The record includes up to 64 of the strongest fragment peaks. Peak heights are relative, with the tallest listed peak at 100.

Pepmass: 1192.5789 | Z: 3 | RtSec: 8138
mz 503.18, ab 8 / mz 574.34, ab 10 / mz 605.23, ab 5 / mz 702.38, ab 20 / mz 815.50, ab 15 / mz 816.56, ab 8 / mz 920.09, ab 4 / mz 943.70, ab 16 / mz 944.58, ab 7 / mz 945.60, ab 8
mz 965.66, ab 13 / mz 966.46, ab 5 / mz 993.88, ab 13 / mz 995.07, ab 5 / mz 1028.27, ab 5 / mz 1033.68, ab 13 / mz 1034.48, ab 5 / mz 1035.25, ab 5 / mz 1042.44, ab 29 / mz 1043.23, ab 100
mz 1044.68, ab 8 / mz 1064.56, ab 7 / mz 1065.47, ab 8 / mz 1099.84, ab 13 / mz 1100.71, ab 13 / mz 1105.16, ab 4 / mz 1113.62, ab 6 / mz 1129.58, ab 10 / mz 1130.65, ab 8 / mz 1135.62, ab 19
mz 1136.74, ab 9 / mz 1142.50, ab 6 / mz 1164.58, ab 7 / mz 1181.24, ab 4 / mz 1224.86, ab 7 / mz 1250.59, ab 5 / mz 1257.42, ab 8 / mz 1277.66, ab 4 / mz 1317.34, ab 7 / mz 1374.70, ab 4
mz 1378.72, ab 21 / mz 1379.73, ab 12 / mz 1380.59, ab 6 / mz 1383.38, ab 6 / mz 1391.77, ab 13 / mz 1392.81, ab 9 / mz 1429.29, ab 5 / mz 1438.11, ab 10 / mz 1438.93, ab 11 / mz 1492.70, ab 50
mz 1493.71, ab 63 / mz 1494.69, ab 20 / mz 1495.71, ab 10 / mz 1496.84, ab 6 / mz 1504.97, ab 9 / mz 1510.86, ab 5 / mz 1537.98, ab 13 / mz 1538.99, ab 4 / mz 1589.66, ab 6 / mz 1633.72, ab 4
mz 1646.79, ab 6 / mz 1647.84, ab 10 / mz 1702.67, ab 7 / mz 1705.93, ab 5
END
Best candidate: [+229.1629]-QC[+57.0215]SPQYAANENPGPQAELDFWQLQATNLR (99%)
Mass error: +1.3 ppm
Backbone bonds with an ion: 13 of 28
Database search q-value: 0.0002
Source protein: Dynein heavy chain 17 (PAPYR_7802, A0ABQ8UEL3)
Position in protein: 239-267
Organism: Paratrimastix pyriformis
Measured neutral mass: 3574.715 Da
Residues whose order the peaks leave open: Q1-S3, P4-A7, N9-E10, P14-E17, D19-F20, L23-Q24, A25-R29
Peaks accounted for:
* 1492.70 = b11+
* 1042.44 = y18++
* 1378.72 = b10+
* 702.38 = b4+ or y6+
* 1135.62 = b8+
* 943.70 = y8+
* 815.50 = y7+
* 965.66 = y16++
* 993.88 = y17++
* 1391.77 = y11+
* 1033.68 = y18-H2O++
* 1099.84 = y19++
* 1379.73 = b10+ iso1
* 1438.11 = y25++ or b23++
* 574.34 = y5+
* 1129.58 = y9+
* 1504.97 = y12+
* 1136.74 = b8+ iso1
* 1392.81 = y11+ iso1
* 1130.65 = y9+ iso1
* 816.56 = y7+ iso1
* 944.58 = y8+ iso1
* 1317.34 = b21++
* 1064.56 = b7+
* 1646.79 = b13+
* 1589.66 = b12+
* 605.23 = b3+
* 1374.70 = y11-NH3+

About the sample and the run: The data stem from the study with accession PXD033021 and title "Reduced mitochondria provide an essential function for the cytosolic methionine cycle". Sample from Paratrimastix pyriformis. Experimental condition: material: cells; tmt channels: differential centrifugation subcellular fractions (LOPIT). enzyme=trypsin. Fragmentation: CID; instrument: Orbitrap Fusion. Fragment tolerance: 0.5 m/z.